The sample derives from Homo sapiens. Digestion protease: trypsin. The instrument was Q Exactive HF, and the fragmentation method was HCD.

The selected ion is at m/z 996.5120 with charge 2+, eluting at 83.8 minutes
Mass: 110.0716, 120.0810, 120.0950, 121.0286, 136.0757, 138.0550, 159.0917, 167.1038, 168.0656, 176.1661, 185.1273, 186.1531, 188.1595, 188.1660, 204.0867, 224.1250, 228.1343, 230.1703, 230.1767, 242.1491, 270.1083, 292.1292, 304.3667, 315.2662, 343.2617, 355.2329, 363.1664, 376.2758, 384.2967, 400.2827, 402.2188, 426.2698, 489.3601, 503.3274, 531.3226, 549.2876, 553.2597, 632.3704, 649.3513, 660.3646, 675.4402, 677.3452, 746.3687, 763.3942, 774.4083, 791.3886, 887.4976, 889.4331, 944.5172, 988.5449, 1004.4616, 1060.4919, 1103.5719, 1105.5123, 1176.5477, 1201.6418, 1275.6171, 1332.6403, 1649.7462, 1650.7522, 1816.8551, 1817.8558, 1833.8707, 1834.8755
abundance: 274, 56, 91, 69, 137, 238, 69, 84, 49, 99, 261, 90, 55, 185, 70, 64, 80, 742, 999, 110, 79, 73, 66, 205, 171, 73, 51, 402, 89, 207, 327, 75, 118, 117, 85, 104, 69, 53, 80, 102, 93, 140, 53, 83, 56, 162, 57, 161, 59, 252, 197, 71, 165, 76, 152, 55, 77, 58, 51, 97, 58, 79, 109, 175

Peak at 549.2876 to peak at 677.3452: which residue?
Delta = 128.0576; match: glutamine (Q) (residue mass 128.0586).

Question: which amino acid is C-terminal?
K, lysine.

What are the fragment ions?
y_1 = 376.2758; y_2 = 489.3601; y_3 = 675.4402; y_8 = 1201.6418; b_2 = 402.2188; b_3 = 549.2876; b_4 = 677.3452; b_5 = 791.3886; b_8 = 1060.4919; a_4 = 649.3513; a_5 = 763.3942; imm(F) = 120.0810; imm(W) = 159.0917; intact tag = 230.1703

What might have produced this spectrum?
#1 (+229.16)-GDFQNPGDQEWLK(+229.16), secure

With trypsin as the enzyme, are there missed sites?
No site was missed.

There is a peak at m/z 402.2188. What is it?
The peak at m/z 402.2188 is assigned to b_2, which represents the first 2 residues (GD), charge 1+.

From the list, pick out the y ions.
y1, y2, y3 and y8.